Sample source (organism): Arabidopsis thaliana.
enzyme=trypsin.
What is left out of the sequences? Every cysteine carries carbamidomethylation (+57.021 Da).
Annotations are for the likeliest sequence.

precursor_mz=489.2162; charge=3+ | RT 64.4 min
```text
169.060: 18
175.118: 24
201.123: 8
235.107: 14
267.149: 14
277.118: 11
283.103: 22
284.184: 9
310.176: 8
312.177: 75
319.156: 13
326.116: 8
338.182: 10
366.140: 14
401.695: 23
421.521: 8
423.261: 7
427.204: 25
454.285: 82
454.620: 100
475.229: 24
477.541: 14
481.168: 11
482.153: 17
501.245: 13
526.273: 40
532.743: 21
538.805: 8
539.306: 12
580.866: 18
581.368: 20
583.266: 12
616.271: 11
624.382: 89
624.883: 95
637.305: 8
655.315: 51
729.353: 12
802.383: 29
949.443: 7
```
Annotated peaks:
312.177: y2
655.315: y5
526.273: y4
802.383: y6
427.204: y3
175.118: y1
475.229: y7++
401.695: y6++
283.103: b3-H2O
532.743: y8++
169.060: b2-H2O
319.156: y5-H2O++
583.266: y9++
637.305: y5-H2O
949.443: y7
Interpretation: EGNTDFFEVDHR
Match confidence: 0.99
Elemental formula: C63H88N18O23
Calculated mass: 1464.6270 Da
Precursor mass error: -0.1 ppm
Explained intensity: 39%
Bond coverage: 9 of 11
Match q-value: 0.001
Specificity: one end was not made by the enzyme